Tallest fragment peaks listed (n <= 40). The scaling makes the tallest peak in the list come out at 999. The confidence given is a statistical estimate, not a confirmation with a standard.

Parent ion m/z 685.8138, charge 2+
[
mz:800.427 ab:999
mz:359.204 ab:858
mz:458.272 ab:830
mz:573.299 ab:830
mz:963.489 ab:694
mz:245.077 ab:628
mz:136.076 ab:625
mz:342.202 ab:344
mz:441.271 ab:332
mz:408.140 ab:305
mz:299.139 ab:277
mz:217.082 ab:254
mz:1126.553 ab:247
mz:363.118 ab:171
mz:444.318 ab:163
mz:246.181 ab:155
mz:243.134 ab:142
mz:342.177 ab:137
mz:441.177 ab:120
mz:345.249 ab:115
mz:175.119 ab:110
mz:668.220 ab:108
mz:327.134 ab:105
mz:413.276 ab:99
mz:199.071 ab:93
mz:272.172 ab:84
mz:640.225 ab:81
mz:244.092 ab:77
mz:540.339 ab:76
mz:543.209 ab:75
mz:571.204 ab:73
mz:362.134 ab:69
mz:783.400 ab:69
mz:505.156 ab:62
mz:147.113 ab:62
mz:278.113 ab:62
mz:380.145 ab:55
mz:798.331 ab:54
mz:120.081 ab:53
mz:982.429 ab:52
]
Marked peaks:
175.119 → y1 +R
359.204 → y3 +PS
458.272 → y4 +V
573.299 → y5 +D
800.427 → y7 +NI
963.489 → y8 +Y
1126.553 → y9 +Y
245.077 → b2 +DQ[Deamidated]
408.140 → b3 +Y
571.204 → b4 +Y
798.331 → b6 +NI
342.177 → y3-NH3
783.400 → y7-NH3
668.220 → b5-NH3
217.082 → a2
380.145 → a3
543.209 → a4
278.113 → internal YN
299.139 → internal YY-CO
327.134 → internal YY
441.177 → internal YYN
136.076 → immonium Y
Rank 1: DQ[Deamidated]YYNIDVPSR (0.98)
Precursor mass error: -1.4 ppm; Cleavages seen: 7 of 10; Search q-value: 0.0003; Protein match: Proteoglycan 4 (PRG4, Q92954); Residues: 1373-1383; Organism: Homo sapiens; Order taken from the database: D1-Q2, N5-I6, P9-S10

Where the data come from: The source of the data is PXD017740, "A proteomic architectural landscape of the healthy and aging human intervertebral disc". The sample was taken from Homo sapiens. Spatial proteomics of human lumbar intervertebral discs from a young and an aged cadaver, sampling 11 locations (outer and inner annulus fibrosus, nucleus pulposus and transition zone) across three disc levels to build a reference proteome and describe age-related changes. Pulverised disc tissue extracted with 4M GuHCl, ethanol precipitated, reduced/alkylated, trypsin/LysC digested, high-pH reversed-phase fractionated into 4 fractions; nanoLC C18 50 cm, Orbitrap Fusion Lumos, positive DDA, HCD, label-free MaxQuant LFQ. Recorded for this sample: material: intervertebral disc; extract: 4M guanidine hydrochloride extract, tryptic peptides; fraction: high pH reversed-phase fraction 2. The enzyme used for digestion was trypsin. Spectra were recorded on Orbitrap Fusion Lumos using HCD fragmentation.